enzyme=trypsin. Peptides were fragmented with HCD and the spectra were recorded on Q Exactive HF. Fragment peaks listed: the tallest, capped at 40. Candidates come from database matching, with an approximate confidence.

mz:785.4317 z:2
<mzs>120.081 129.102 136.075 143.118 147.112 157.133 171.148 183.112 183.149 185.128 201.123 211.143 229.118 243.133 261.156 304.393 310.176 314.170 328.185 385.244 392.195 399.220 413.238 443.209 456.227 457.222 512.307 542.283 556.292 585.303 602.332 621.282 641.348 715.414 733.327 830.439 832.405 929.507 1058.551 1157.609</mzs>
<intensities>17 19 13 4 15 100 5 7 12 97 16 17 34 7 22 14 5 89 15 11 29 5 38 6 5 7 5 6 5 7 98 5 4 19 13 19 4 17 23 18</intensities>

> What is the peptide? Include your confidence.
AIEVVEVDIPIMNK (confidence 99%)

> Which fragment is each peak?
157.133 = a2, 602.332 = y5, 185.128 = b2, 314.170 = b3, 413.238 = b4, 229.118 = internal-EV, 392.195 = y3, 1058.551 = y9, 261.156 = y2, 830.439 = y7, 715.414 = y6, 129.102 = y1-18, 1157.609 = y10, 211.143 = internal-IP, 929.507 = y8, 201.123 = internal-EV-28, 328.185 = internal-EVV, 147.112 = y1, 183.149 = internal-IP-28, 385.244 = a4, 585.303 = y5-17, 243.133 = internal-IE, 443.209 = internal-VEVD, 310.176 = internal-EVV-18, 512.307 = b5, 456.227 = internal-PIMN, 641.348 = b6

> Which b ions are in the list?
b2, b3, b4, b5 and b6.